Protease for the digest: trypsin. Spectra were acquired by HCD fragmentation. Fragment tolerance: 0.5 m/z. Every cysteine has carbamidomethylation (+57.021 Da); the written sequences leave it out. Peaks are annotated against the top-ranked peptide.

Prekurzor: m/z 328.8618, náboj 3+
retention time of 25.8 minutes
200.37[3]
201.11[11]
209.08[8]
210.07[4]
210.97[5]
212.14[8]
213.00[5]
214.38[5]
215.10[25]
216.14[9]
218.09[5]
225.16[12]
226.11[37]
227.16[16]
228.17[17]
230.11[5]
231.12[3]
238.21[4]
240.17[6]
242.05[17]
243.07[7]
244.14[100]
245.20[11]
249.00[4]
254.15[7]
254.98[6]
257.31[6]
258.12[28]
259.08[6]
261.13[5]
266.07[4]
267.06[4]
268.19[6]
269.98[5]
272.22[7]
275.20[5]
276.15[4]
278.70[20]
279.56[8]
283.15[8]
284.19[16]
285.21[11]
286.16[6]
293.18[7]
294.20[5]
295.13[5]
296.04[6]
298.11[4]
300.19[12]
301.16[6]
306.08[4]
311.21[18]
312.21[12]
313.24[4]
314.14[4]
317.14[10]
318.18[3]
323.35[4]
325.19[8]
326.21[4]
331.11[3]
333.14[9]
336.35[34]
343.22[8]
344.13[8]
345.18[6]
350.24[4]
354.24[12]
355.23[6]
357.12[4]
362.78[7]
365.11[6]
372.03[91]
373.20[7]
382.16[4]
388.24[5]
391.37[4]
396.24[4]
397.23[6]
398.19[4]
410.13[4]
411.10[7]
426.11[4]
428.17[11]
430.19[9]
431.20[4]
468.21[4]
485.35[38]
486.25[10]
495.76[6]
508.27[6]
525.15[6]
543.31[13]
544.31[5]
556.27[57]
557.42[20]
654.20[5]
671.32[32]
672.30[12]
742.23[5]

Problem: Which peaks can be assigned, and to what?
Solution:
- 215.10: a2 or b4^2+
- 226.11: y2-18
- 244.14: y2
- 278.70: y5^2+
- 336.35: y6^2+
- 372.03: y7^2+ or y3
- 428.17: y8^2+
- 485.35: y4
- 486.25: y4 isotope
- 556.27: y5
- 557.42: y5 isotope
- 671.32: y6
- 672.30: y6 isotope

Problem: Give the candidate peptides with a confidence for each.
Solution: ELADALKPK (prob. 99%)

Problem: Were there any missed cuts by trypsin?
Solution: Count: 0.

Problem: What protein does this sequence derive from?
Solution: Uncharacterized aminotransferase YcbU (ycbU, P42253), residues 223 to 231.

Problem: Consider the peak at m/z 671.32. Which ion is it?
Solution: You are looking at y6 at m/z 671.32, which corresponds to the last 6 residues (DALKPK), charge 1+.